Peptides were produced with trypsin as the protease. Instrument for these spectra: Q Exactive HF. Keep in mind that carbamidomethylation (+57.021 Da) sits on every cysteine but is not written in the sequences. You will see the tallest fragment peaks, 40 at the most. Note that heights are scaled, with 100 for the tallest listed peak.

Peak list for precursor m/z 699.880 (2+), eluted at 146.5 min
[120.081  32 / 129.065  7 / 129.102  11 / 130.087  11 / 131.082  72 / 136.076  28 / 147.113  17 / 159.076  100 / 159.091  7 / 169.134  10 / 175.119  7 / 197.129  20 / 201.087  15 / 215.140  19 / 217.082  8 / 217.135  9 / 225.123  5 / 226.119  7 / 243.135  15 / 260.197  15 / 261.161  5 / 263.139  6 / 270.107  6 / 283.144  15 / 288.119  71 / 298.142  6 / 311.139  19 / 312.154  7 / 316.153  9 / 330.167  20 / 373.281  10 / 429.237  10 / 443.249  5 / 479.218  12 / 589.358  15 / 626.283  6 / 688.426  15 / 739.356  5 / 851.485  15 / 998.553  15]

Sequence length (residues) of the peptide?
12 amino acid residues.

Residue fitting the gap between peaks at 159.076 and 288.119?
The gap amounts to 129.043; the matching residue is glutamate (E) at residue mass 129.043.

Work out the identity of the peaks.
- 147.113: y1+ +K
- 260.197: y2+ +I
- 373.281: y3+ +L
- 589.358: y5+ +SE
- 688.426: y6+ +V
- 851.485: y7+ +Y
- 998.553: y8+ +F
- 159.076: b2+ +SA
- 288.119: b3+ +E
- 129.102: y1-H2O+
- 130.087: y1-NH3+
- 270.107: b3-H2O+
- 131.082: a2+
- 201.087: int AE
- 215.140: int EI-CO
- 217.082: int SE
- 225.123: int EI-H2O
- 243.135: int EI
- 261.161: int IF
- 263.139: int YV
- 283.144: int FY-CO
- 298.142: int VSE-H2O
- 311.139: int FY
- 312.154: int SEL-H2O
- 316.153: int VSE
- 330.167: int SEL
- 429.237: int VSEL
- 443.249: int SELI
- 120.081: Imm-F
- 136.076: Imm-Y

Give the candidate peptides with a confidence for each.
SAEIFYVSELIK 0.99

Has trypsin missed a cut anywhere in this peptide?
None.